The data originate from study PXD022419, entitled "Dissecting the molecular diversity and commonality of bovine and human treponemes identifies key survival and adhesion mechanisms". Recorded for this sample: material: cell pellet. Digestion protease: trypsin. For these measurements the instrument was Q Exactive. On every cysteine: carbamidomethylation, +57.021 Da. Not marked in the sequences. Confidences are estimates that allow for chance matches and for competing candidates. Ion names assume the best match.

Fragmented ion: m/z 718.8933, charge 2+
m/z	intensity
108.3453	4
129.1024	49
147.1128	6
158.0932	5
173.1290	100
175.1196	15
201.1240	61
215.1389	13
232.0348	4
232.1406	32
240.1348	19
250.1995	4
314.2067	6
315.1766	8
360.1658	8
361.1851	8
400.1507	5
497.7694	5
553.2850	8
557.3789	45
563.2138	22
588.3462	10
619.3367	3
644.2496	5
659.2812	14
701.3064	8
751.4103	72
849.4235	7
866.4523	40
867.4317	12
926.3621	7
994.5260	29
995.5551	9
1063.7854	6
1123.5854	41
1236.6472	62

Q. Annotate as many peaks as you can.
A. 175.1196 = y1; 232.1406 = y2; 361.1851 = y3; 588.3462 = y5; 751.4103 = y6; 866.4523 = y7; 994.5260 = y8; 497.7694 = y8²⁺; 1123.5854 = y9; 1236.6472 = y10; 201.1240 = b2; 314.2067 = b3; 849.4235 = b7; 158.0932 = y1-NH3; 553.2850 = y9-H2O²⁺; 173.1290 = a2

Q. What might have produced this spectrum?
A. SILEKDYKVEGR
Posterior probability: 99%
Alternative assignments: none close

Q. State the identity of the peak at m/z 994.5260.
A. The annotation at m/z 994.5260 is y8, which stands for the last 8 residues (KDYKVEGR), charge 1+.

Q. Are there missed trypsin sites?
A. Total missed: 2 (after K5 and K8).

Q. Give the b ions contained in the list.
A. b2, b3 and b7.